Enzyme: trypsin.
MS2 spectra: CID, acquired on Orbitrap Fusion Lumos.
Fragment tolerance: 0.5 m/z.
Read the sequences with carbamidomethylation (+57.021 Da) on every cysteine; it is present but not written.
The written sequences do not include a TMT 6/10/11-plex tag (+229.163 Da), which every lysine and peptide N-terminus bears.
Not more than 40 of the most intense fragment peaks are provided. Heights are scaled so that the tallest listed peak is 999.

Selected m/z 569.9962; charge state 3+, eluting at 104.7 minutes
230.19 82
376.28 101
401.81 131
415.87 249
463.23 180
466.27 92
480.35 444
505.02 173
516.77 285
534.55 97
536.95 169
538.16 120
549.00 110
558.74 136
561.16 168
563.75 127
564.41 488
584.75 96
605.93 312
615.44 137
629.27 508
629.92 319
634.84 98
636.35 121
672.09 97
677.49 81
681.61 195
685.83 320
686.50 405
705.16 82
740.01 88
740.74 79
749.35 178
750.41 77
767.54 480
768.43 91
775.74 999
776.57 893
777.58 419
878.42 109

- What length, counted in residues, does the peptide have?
  Residues: 10.

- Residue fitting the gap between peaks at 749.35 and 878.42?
  The gap equals 129.07 and corresponds to glutamate (E), which has a residue mass of 129.04.

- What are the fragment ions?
  636.35 → y5
749.35 → y6
878.42 → y7
415.87 → b3^2
480.35 → b4^2
536.95 → b5^2
629.27 → b7^2
685.83 → b8^2
767.54 → b9^2
561.16 → y9^2 or y4-18
564.41 → parent-18^3
750.41 → y6+i

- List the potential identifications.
  KNEELGQLYR
Probability: 99%

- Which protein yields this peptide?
  Pyridoxine-5'-phosphate oxidase (Pnpo, O88794), residues 187 to 196.

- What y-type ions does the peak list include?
  y5, y6 and y7.